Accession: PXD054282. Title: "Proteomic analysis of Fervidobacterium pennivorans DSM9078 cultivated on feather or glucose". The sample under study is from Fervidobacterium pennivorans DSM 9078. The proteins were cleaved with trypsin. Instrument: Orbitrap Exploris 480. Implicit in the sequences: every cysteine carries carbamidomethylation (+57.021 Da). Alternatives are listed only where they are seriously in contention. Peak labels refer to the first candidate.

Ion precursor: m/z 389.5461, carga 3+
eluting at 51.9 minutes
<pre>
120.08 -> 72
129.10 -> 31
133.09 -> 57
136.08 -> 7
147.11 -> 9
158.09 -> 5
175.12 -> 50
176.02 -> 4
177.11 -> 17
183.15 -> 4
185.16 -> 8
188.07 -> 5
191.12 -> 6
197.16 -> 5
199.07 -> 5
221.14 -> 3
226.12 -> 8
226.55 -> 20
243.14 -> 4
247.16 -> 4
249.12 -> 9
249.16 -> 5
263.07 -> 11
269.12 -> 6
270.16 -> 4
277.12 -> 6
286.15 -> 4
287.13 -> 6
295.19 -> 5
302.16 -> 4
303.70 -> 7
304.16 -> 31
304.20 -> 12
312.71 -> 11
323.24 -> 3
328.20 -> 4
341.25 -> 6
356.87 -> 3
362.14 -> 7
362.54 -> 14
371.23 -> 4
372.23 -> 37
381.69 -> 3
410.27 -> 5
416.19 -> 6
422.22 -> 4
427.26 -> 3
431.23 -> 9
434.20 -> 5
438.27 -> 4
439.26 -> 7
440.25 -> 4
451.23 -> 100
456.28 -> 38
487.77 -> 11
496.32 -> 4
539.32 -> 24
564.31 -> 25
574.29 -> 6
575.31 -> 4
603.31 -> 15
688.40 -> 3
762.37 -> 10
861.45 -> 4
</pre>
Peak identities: 175.12 y(1), 304.16 y(2), 451.23 y(3), 226.12 y(3)(2+), 564.31 y(4), 341.25 b(3), 456.28 b(4), 603.31 b(5), 302.16 b(5)(2+), 158.09 y(1)-NH3, 286.15 y(2)-H2O, 287.13 y(2)-NH3, 434.20 y(3)-NH3, 762.37 y(6)-CH4SO, 861.45 y(7)-CH4SO, 323.24 b(3)-H2O, 438.27 b(4)-H2O, 439.26 b(4)-NH3, 539.32 b(5)-CH4SO, 249.12 int FE-CO, 263.07 int DM(+15.99), 277.12 int FE, 362.14 int VDM(+15.99), 120.08 F immonium
Potential peptides: {"KLVDM(+15.99)IFER": "confident"}
Elemental formula: C52H87N13O15S; Monoisotopic mass: 1165.6165 Da; Mass error: -0.1 ppm; Bond coverage: 6 of 8; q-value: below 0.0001; Source protein: D-ornithine 4,5-aminomutase S subunit (Ferpe_1993, H9UEU8); Protein positions: 67-75; Measured neutral mass: 1165.616 Da; Stretches of unproven order: K1-V3